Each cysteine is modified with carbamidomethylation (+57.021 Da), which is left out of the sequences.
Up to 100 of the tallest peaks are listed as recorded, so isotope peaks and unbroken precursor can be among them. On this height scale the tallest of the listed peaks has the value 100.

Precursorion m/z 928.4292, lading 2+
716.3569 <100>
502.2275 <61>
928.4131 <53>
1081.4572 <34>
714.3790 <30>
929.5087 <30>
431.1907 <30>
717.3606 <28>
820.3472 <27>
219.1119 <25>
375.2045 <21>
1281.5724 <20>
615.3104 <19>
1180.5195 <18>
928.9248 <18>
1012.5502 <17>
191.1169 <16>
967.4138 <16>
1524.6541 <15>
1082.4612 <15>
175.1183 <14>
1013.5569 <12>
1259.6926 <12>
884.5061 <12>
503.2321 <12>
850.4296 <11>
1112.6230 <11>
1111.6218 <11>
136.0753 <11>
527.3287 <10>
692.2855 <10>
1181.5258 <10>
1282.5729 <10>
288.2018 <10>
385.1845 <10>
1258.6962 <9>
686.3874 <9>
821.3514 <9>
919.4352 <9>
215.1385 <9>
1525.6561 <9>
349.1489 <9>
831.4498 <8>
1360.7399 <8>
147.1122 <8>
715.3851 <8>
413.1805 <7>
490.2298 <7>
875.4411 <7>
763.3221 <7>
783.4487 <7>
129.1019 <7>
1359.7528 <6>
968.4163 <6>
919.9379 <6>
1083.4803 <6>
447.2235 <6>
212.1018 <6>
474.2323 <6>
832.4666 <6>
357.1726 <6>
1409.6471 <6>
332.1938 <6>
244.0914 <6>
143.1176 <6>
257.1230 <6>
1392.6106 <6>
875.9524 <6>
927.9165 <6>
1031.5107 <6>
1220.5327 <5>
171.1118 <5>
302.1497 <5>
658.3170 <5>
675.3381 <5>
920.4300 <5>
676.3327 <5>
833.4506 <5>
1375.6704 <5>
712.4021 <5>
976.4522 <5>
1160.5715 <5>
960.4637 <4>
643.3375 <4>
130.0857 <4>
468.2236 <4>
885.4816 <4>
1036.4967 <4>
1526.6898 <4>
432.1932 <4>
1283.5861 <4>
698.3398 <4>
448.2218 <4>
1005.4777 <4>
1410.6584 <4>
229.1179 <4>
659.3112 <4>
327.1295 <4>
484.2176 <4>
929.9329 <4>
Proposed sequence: AFIDQTVNFGASDDPMK (0.99)
Modifications: none
Formula: C81H122N20O28S
Intensity explained: 33%
Cleavages seen: 13 of 16
Order not shown by the fragments: A1-F2, S12-D13, P15-M16
Peak labels: 129.1019 is y1-H2O+, 130.0857 is y1-NH3+, 147.1122 is y1+, 191.1169 is a2+, 219.1119 is b2+, 332.1938 is b3+, 357.1726 is int. IDQ, 375.2045 is y3+, 447.2235 is b4+, 484.2176 is y9++, 490.2298 is y4+, 658.3170 is b6-H2O+, 659.3112 is b6-NH3+, 676.3327 is b6+, 692.2855 is y6+, 763.3221 is y7+, 820.3472 is y8+, 821.3514 is y8+ iso1, 919.4352 is precursor-H2O++, 919.9379 is precursor-H2O++ iso1, 967.4138 is y9+, 968.4163 is y9+ iso1, 1036.4967 is b9+, 1081.4572 is y10+, 1082.4612 is y10+ iso1, 1180.5195 is y11+, 1181.5258 is y11+ iso1, 1281.5724 is y12+, 1282.5729 is y12+ iso1, 1283.5861 is y12+ iso2, 1392.6106 is y13-NH3+, 1409.6471 is y13+, 1410.6584 is y13+ iso1, 1524.6541 is y14+, 1525.6561 is y14+ iso1

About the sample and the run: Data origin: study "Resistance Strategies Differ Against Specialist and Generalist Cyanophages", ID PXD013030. Conditions of this sample: organism: Synechococcus; treatment: cyanophage infection. Digestion: trypsin. Which instrument and fragmentation? Q Exactive and HCD.